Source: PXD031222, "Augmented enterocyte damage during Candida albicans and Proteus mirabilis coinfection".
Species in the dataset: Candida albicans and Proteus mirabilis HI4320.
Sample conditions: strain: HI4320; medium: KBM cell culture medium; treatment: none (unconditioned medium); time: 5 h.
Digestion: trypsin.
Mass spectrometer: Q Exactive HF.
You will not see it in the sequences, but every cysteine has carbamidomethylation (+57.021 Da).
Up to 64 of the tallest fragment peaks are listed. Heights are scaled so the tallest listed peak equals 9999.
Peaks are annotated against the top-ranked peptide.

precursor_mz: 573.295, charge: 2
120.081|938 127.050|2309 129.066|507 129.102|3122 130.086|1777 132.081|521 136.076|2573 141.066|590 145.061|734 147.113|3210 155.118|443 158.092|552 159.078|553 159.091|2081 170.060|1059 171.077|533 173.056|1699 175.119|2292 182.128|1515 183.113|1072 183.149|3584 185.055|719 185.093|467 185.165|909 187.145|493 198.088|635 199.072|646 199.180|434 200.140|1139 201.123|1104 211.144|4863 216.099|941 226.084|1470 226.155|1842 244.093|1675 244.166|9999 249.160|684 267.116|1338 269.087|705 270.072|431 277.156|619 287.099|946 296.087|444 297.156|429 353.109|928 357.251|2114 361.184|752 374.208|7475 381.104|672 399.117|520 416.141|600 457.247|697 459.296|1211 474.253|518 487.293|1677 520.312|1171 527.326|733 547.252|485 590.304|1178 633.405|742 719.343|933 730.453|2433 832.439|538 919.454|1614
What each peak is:
129.102: y1-18
130.086: y1-17
136.076: imm(Y)
145.061: a2
147.113: y1
173.056: b2
226.155: y2-18
244.166: y2
269.087: b3-18
270.072: b3-17
287.099: b3
357.251: y3
374.208: internal PIY
399.117: b4-17
416.141: b4
487.293: internal PIYL
520.312: y4
730.453: y6
Suggested sequence: GDNEPIYLPK
Match probability: 0.99
Runners-up: -
Modified residues: none | Formula: C52H80N12O17 | Explained intensity: 47% | Bonds covered: 7 of 9 | Observed mass: 1144.575 Da | Residues the ladder does not order: G1-D2, P5-I6